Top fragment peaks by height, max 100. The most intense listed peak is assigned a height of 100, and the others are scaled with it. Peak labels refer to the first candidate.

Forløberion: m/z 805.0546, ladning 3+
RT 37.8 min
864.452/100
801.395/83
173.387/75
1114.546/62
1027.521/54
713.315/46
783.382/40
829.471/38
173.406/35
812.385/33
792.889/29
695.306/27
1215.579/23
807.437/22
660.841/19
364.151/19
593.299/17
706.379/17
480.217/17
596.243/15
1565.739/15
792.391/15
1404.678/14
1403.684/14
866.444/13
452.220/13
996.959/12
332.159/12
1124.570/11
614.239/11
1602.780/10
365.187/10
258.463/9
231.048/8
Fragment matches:
  365.187 y3+ +SMK
  480.217 y4+ +N(+0.98)
  593.299 y5+ +I
  706.379 y6+ +I
  807.437 y7+ +T
  864.452 y8+ +G
  1027.521 y9+ +Y
  1114.546 y10+ +S
  1215.579 y11+ +T
  1403.684 y13+ +ST
  801.395 y15++ +PT
  713.315 b6+
  812.385 b7+ +V
  792.391 y15-H2O++
  792.889 y15-NH3++
  332.159 b3-H2O+
  695.306 b6-H2O+
  364.151 int. YQ(+0.98)A
  1404.678 y13+ isotope
Proposed sequence: VSYYQ(+0.98)AVPTSTTSYGTIIN(+0.98)SMK 95%
Elemental formula: C107H165N23O38S; Error: +0.5 ppm; Share of listed intensity explained: 65%; Cleavages seen: 12 of 21; From protein: Leucine-specific-binding protein (livK, A0A0D8FQH3); Location: 216-237; Taxon: Ferrimicrobium acidiphilum; Precursor neutral mass: 2412.142 Da

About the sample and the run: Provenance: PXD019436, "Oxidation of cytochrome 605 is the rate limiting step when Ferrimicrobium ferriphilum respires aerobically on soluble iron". Sampled organism(s): Ferrimicrobium acidiphilum DSM 19497. Recorded for this sample: run type: fraction series; strain: DSM 19497; material: cells; fraction: basic reverse phase fraction 11. Enzyme: trypsin. Recorded with HCD fragmentation (instrument: Orbitrap Fusion).